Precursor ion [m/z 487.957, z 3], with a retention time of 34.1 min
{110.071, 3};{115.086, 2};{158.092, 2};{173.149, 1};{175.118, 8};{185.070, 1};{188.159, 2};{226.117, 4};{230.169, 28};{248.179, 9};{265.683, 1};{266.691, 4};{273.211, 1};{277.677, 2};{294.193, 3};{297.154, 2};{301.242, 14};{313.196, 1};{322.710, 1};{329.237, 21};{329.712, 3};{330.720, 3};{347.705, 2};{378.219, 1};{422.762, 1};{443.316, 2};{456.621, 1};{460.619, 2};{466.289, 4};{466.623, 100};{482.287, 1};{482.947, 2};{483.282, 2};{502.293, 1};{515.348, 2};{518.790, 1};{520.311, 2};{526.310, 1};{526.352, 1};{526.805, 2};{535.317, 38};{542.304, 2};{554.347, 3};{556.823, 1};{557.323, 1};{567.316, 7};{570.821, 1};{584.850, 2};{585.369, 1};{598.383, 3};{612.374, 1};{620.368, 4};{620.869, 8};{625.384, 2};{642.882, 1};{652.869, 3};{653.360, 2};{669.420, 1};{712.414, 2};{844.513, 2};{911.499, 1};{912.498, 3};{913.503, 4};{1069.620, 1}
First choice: [+229.1629]-VPQASAM[+15.9949]K[+229.1629]R - 99%
PTMs: a TMT 6/10/11-plex tag on the N-terminus, oxidation on M7 and a TMT 6/10/11-plex tag on K8
Molecular formula: C57[13C]8H114N16[15N]2O17S
Monoisotopic mass: 1460.8539 Da
Matched intensity: 70%
Backbone bonds with an ion: 7 of 8
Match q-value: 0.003
Source protein: Putative adenosylhomocysteinase 3 (Ahcyl2, Q68FL4)
Taxon: Mus musculus
Matched peaks: prec-CH4SO³⁺ at 466.62, y8-CH4SO²⁺ at 535.32, cleaved tag at 230.17, b1 at 329.24, a1 at 301.24, y1 at 175.12, y8²⁺ at 567.32, y2²⁺ at 266.69, b3 at 554.35, b4 at 625.38, b5 at 712.41, int PQA at 297.15, y2-NH3 at 515.35, y1-NH3 at 158.09, y6-CH4SO at 844.51, a3 at 526.35, y8-CH4SO at 1069.62, y7²⁺ at 518.79

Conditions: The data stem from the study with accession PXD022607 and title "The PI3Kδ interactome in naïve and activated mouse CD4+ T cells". Species: Mus musculus. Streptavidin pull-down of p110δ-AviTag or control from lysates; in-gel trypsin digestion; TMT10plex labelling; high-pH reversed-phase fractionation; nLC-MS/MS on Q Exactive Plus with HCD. Sample details: material: CD4+ T cell blasts; extract: streptavidin affinity purification; mixed: p110δ-AviTag vs control pull-down, unstimulated vs TCR-stimulated. Proteolysis was carried out with trypsin. Acquired on Q Exactive Plus with HCD.